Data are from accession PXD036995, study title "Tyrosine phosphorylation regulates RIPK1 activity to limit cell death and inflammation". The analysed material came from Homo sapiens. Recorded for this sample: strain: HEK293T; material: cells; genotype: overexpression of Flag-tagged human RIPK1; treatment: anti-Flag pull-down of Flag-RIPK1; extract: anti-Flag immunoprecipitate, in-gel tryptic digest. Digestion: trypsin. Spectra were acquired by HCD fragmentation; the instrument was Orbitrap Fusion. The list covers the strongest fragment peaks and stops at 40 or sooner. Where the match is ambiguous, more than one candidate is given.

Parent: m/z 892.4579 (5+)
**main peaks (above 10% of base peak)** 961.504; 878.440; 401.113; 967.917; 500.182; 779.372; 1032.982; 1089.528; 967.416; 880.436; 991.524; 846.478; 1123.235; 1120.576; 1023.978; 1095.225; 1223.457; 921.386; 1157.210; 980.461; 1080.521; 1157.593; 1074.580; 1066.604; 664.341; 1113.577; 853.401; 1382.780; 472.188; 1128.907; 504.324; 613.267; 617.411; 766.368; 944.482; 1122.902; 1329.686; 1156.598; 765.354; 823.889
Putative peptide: LGEHNIDVLEGNEQFINAAKIITHPNFNGN[-17.0265]TLDNDIMLIK, probability 10%; alternatively LGEHNIDVLEGN[-17.0265]EQFINAAKIITHPNFNGNTLDNDIMLIK, probability 10%; alternatively LGEHNIDVLEGNEQ[-17.0265]FINAAKIITHPNFNGNTLDNDIMLIK, probability 5%; alternatively anything else, probability 75%
Too few site-determining ions to place the modification firmly.
Fragment annotation (best match):
- y4, 504.324
- y5, 617.411
- y7, 846.478
- y8, 961.504
- y9, 1074.580
- y12, 1329.686
- y30+++, 1113.577
- y31+++, 1156.598
- b6, 664.341
- b7, 779.372
- b8, 878.440
- b9, 991.524
- b10, 1120.576
- b30+++, 1095.225
- b31+++, 1128.907
- y8-NH3, 944.482
- b14-NH3++, 766.368
- b19-H2O++, 1023.978